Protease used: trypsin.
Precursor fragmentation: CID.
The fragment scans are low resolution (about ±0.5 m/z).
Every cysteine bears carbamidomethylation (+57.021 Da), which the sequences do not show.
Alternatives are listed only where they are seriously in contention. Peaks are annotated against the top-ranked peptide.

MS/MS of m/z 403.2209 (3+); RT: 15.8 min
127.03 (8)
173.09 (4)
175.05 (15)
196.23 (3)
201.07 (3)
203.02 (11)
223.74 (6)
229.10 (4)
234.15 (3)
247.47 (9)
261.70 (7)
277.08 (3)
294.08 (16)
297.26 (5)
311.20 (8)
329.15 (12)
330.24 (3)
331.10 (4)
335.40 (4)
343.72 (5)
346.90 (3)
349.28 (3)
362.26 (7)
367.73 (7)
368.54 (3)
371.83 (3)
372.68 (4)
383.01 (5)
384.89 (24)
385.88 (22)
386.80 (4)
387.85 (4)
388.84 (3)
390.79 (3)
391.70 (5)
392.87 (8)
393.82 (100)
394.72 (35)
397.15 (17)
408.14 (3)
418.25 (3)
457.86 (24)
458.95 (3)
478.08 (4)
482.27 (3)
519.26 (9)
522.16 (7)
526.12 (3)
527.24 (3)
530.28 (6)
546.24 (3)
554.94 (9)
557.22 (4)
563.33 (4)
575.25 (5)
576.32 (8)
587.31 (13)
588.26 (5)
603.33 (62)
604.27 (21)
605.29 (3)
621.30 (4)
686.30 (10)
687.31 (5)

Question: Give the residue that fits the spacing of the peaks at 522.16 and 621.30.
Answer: The residue mass of valine (V) is 99.07, which matches the gap of 99.14.

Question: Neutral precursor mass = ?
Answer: That works out to 1206.641 Da: (m/z − 1.00728) × 3.

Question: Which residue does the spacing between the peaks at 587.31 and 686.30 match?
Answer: Difference 98.99, in line with valine (V) (residue mass 99.07).

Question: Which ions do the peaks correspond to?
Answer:
y1 +R	175.05
y4 +NQL	530.28
y5 +G	587.31
y6 +V	686.30
y6 2+	343.72
y8 2+ +PM	457.86
b4	522.16
b5 +V	621.30
b2-NH3	277.08
b5-H2O	603.33
b2 or y5 2+	294.08
y5 iso1	588.26
b5-H2O iso1	604.27
y6 iso1	687.31

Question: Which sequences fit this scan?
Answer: RHPMVGNQLR (very high, 99%)

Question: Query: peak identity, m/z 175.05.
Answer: At m/z 175.05 the ion is y1, which denotes the last residue (R), charge 1+.

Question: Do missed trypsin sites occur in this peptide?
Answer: 1 (after R1).